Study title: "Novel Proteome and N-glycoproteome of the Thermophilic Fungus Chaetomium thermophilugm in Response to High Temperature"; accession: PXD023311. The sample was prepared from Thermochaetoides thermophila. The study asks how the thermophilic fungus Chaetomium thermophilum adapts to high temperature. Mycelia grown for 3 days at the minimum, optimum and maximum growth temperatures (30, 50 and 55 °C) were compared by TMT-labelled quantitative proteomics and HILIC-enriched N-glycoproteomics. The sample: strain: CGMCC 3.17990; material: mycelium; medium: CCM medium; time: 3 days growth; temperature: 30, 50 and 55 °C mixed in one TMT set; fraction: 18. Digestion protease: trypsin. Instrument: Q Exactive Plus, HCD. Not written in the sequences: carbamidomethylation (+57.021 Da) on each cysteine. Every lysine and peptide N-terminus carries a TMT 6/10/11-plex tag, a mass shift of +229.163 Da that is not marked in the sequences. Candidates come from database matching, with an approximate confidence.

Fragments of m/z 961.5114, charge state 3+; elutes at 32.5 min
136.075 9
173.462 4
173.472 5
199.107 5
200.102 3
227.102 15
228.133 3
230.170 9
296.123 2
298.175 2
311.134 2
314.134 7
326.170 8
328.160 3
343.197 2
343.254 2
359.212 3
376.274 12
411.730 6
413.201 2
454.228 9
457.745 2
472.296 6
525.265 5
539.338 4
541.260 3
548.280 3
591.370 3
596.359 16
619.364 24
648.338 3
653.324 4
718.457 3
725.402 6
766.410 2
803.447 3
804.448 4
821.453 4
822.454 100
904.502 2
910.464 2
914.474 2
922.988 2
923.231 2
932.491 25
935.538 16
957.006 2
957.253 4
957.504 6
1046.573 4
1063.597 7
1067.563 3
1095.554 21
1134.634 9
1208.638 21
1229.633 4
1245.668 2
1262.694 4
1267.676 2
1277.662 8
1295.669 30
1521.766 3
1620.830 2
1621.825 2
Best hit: ELFPSEYLSPEVQAQLPEGYK (prob. 0.99)
Modified residues: only the fixed ones | Mass error: -1.1 ppm | Explained intensity: 88% | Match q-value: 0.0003 | Protein: Glucosamine 6-phosphate N-acetyltransferase (CTHT_0011460, G0S0W3) | Stretches of unproven order: P4-S5, P10-E11
Peak assignments:
136.075 9 Y immonium
173.462 4 ?
173.472 5 ?
199.107 5 int(PE-28)
200.102 3 int(QA)
227.102 15 int(PE)
228.133 3 int(VQ)
230.170 9 intact tag
296.123 2 int(PSE-18)
298.175 2 int(LSP)
311.134 2 ?
314.134 7 int(PSE)
326.170 8 int(PEV)
328.160 3 int(QAQ)
343.197 2 ?
343.254 2 ?
359.212 3 b1
376.274 12 y1
411.730 6 y5^2+
413.201 2 int(SPEV)
454.228 9 int(PEVQ)
457.745 2 ?
472.296 6 b2
525.265 5 int(PEVQA)
539.338 4 y2
541.260 3 ?
548.280 3 ?
591.370 3 a3
596.359 16 y3
619.364 24 b3
648.338 3 ?
653.324 4 int(PEVQAQ)
718.457 3 ?
725.402 6 y4
766.410 2 ?
803.447 3 b5
804.448 4 y5-18
821.453 4 ?
822.454 100 y5
904.502 2 a6
910.464 2 ?
914.474 2 b6-18
922.988 2 ?
923.231 2 ?
932.491 25 b6
935.538 16 y6
957.006 2 ?
957.253 4 ?
957.504 6 ?
1046.573 4 y7-17
1063.597 7 y7
1067.563 3 a7
1095.554 21 b7
1134.634 9 y8
1208.638 21 b8
1229.633 4 ?
1245.668 2 y9-17
1262.694 4 y9
1267.676 2 a9
1277.662 8 b9-18
1295.669 30 b9
1521.766 3 b11
1620.830 2 b12
1621.825 2 b12 M+1